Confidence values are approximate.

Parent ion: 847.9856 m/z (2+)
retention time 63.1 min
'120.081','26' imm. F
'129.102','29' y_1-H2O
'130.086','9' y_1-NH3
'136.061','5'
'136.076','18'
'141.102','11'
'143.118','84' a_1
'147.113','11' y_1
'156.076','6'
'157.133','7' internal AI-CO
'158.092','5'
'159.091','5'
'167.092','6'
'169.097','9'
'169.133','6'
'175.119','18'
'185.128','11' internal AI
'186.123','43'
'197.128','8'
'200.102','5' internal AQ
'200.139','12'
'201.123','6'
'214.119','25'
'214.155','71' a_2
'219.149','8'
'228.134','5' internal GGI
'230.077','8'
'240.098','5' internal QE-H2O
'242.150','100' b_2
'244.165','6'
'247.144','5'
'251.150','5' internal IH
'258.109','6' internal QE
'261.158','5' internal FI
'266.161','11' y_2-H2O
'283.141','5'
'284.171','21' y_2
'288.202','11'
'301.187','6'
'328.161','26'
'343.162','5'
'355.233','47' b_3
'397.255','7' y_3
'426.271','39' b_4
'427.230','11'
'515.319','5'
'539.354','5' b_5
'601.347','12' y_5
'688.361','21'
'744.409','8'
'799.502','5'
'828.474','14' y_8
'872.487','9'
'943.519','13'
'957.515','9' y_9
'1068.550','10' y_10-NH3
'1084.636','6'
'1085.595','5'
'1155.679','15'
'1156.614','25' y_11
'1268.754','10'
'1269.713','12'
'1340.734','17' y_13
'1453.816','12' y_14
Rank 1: (+57.02)-LAIALAQEGGIGFIHK (prob. 0.75)
Measured neutral mass: 1693.957 Da

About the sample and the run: Derived from Escherichia coli. Protease for the digest: trypsin. Spectra were recorded on Q Exactive using HCD fragmentation.